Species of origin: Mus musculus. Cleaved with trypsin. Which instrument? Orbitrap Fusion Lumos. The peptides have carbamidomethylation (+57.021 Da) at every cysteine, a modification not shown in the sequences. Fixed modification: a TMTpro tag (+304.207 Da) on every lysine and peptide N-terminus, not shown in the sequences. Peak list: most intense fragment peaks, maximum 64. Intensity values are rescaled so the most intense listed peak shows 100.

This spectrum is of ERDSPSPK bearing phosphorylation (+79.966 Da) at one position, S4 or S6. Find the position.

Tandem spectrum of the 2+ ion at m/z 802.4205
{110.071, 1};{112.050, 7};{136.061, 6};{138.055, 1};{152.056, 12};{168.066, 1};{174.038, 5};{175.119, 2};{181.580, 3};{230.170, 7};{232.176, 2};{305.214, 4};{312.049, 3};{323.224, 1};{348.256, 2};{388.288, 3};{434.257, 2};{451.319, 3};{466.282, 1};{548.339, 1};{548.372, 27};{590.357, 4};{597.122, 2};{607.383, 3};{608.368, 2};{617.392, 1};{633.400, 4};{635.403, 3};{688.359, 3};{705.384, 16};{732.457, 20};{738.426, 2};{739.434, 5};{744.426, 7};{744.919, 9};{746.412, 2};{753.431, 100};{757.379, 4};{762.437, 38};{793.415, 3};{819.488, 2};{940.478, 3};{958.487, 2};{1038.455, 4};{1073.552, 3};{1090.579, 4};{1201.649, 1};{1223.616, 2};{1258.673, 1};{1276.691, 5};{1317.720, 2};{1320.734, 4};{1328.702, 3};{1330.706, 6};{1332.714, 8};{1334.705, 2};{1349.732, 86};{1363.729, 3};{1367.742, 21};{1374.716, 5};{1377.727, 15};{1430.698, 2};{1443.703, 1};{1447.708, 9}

A fit to y3 at 635.403 and y4 at 732.457 is obtained with S4 and not with S6. S4 bears the modification, and the peptide is ERDS[+79.9663]PSPK.

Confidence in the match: 99%
Explained peaks:
  753.431 p-98(2+)
  548.372 y2
  732.457 y4
  705.384 b3
  305.214 whole tag
  1038.455 b6-18
  590.357 b2
  451.319 y1
  635.403 y3
  688.359 b3-17
  793.415 p-18(2+)
  434.257 b1
  958.487 b6-98
  617.392 y3-18